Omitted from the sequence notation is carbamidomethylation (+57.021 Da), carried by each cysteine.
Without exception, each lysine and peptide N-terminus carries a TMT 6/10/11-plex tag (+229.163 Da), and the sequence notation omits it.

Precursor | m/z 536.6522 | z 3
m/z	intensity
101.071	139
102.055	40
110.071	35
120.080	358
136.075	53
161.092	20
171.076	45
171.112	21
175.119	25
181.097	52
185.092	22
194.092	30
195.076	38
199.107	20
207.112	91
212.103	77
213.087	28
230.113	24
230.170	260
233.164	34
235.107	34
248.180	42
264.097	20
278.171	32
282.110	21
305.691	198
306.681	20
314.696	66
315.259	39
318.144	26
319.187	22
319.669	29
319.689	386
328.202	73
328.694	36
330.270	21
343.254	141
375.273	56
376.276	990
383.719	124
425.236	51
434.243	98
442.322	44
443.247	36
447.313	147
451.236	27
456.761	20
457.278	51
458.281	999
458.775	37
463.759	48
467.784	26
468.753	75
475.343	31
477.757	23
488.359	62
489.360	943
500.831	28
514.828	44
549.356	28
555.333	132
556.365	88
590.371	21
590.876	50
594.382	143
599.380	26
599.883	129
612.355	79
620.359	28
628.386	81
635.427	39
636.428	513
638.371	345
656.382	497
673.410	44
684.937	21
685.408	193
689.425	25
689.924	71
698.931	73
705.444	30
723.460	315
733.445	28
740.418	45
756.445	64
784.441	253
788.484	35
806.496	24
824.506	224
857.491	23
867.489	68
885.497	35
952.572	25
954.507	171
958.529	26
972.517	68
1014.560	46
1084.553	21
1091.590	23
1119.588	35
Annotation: y1 +K = 376.276, y2 +L = 489.360, y3 +F = 636.428, y4 +S = 723.460, y5 +T = 824.506, y6 +Q = 952.572, b1 +L = 343.254, b2 +D = 458.281, b3 +P = 555.333, b4 +T = 656.382, b5 +Q = 784.441, b7 +TS = 972.517, b8 +F = 1119.588, y4-H2O = 705.444, y5-H2O = 806.496, y6-H2O++ = 467.784, b4-H2O = 638.371, b7-H2O = 954.507, a1 = 315.259, a4 = 628.386, a5 = 756.445, a8 = 1091.590, internal PT-CO = 171.112, internal PT-H2O = 181.097, internal DP-CO = 185.092, internal PT = 199.107, internal SF-CO = 207.112, internal TQ-H2O = 212.103, internal DP = 213.087, internal TQ = 230.113, internal SF = 235.107, imm. Q = 101.071, imm. F = 120.080, whole tag = 230.170
Proposed peptides:
1) LDPTQTSFLK | near certain, 99%
PTMs: only the fixed ones; Elemental formula: C68[13C]8H124N14[15N]2O21; Theoretical neutral mass: 1606.9336 Da; Mass error: +0.7 ppm; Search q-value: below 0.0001; Protein: NDRG family member 2 (NDRG2, A0ABI7Y0K3); Species: Felis catus; Observed mass: 1606.935 Da; Residues the ladder does not order: none

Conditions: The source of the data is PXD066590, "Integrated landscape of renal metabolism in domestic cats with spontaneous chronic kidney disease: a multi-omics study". The sample derives from Felis catus. Experimental condition: material: kidney medulla. Proteolysis: trypsin. The measurements were made on Orbitrap Fusion Lumos.